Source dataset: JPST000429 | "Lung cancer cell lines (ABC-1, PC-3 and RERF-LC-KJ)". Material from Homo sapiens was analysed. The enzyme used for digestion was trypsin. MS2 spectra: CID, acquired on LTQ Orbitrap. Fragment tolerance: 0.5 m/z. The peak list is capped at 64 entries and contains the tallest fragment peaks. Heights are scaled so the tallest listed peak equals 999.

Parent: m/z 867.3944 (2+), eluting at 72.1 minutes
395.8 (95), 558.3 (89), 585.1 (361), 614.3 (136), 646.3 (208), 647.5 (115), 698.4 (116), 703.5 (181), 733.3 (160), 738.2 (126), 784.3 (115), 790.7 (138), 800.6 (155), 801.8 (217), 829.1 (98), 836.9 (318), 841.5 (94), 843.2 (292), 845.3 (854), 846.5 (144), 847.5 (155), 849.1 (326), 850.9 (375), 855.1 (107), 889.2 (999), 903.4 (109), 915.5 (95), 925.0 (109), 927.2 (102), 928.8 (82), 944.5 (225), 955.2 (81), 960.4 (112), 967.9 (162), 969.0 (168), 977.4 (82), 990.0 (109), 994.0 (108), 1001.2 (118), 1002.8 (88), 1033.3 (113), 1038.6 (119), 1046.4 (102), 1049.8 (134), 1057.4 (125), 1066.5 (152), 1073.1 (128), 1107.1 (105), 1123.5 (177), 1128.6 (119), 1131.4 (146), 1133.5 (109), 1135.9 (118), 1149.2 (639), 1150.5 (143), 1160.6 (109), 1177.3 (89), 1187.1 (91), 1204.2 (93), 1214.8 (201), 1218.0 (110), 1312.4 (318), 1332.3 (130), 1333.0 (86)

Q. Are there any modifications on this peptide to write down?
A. No modification to report.

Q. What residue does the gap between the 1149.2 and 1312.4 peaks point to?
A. For a gap of 163.2, the match is tyrosine (Y), with residue mass 163.1.

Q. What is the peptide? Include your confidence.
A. SGAWDESGVFIYTTSN
How sure: 99%

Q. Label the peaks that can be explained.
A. 889.2: b9, 845.3: y7, 1149.2: b11, 585.1: y5, 1312.4: b12, 944.5: y8, 733.3: b7, 1131.4: b11-H2O, 1332.3: y12, 698.4: y6

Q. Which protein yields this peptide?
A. Coatomer subunit alpha (COPA, P53621), residues 532 to 547.